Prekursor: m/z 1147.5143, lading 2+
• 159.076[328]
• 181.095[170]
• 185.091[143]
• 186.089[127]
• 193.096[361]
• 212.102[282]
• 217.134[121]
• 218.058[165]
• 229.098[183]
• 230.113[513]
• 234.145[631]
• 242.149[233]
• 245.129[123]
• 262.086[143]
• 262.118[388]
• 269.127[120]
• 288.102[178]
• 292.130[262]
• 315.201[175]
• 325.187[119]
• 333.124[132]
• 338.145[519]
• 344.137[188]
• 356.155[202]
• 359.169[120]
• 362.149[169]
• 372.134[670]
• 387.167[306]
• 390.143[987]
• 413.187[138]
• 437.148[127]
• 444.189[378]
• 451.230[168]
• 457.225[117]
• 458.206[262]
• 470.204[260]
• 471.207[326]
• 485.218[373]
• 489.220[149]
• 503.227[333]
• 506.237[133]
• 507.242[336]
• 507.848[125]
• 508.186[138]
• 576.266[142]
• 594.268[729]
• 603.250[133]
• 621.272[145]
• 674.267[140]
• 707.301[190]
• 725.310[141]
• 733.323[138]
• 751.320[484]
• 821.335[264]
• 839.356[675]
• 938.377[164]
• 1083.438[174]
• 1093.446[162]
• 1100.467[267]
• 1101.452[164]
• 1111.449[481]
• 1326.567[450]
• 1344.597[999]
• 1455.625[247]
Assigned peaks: y2 +SK at 234.145 | y5 +GTD at 507.242 | y6 +S at 594.268 | y7 +M at 725.310 | y8 +N at 839.356 | y11 +GGF at 1100.467 | y13 +PF at 1344.597 | b3 +GCT at 262.086 | b5 +GA at 390.143 | b6 +I at 503.227 | y6-H2O at 576.266 | y7-H2O at 707.301 | y8-H2O at 821.335 | y11-NH3 at 1083.438 | y13-H2O at 1326.567 | y14-NH3 at 1455.625 | b5-H2O at 372.134 | b6-H2O at 485.218 | a5 at 362.149 | int TG at 159.076 | int TGA-H2O at 212.102 | int PF-CO at 217.134 | int TGA at 230.113 | int GAI at 242.149 | int PF at 245.129 | int FN at 262.118 | int YQ at 292.130 | int NMS at 333.124 | int PFGG at 359.169 | int PFGGF at 506.237
Rank 1: GCTGAIVGYQPFGGFNMSGTDSK, highly likely, 90%
Mods: none
Molecular formula: C99H148N26O33S2
Calculated monoisotopic mass: 2293.0144 Da
Precursor mass error: -0.1 ppm
Intensity explained: 60%
Backbone bonds with an ion: 10 of 22
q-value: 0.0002

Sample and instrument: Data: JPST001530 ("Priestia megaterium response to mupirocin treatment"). The sample was prepared from Priestia megaterium NBRC 15308 = ATCC 14581. Conditions of this sample: strain: NBRC 15308 (ATCC 14581). Cleavage enzyme: trypsin. MS instrument: Q Exactive.